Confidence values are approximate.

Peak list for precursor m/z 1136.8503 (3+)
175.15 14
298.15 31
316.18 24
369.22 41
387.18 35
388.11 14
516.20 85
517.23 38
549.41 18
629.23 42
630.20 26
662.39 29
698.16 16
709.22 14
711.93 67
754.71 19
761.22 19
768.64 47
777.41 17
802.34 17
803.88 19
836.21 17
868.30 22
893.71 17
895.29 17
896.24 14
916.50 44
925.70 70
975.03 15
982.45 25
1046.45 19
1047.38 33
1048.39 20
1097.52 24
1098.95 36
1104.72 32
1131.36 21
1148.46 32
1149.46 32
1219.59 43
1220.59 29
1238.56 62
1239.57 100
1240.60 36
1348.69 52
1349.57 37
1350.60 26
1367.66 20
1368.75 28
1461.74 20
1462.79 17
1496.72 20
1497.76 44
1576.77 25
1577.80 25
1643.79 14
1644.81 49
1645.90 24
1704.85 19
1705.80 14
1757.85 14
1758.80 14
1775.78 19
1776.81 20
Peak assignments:
mz,ion
925.70,b16-H3PO4^2
711.93,b12-H3PO4^2
1238.56,y22^2
1348.69,y12
768.64,b13-H3PO4^2
916.50,y8
1219.59,y11
1349.57,y12+i
1047.38,y9
1148.46,y10
662.39,b11-H3PO4^2
1220.59,y11+i
1577.80,y14+i
982.45,b8-H3PO4
1576.77,y14
1097.52,b9-H3PO4
868.30,b15-H3PO4^2
1048.39,y9+i
1496.72,b26^2
1776.81,y16+i
1461.74,y13
1704.85,y15
803.88,b14-H3PO4^2
1046.45,b18-H3PO4^2 or b28-H3PO4^3
1775.78,y16
549.41,b9-H3PO4^2
1462.79,y13+i
836.21,b6
802.34,y7
175.15,y1
1757.85,y16-H2O
1705.80,y15+i
1758.80,y16-H2O+i
Matches:
  S(ph)FNNHRPM(ox)DPEVIAQDIEATMNSALNELR | strong, 95%
PTMs: phosphorylation on S1 and oxidation on M8; Formula: C139H223N42O52PS2; Bond coverage: 14 of 28; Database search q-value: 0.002; Protein match: SLIT-ROBO Rho GTPase-activating protein 2 (SRGAP2, O75044); Organism: Homo sapiens; Residues whose order the peaks leave open: S1-R6, M8-I13, S23-N26, E27-L28

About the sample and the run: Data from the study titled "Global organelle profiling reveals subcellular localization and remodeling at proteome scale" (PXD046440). Species listed for the study: Homo sapiens and Human coronavirus OC43. Conditions of this sample: strain: HEK293; material: cells. The enzyme used for digestion was trypsin. The measurements used Orbitrap Fusion Lumos as the mass spectrometer and HCD for fragmentation. Fragment tolerance: 0.5 m/z.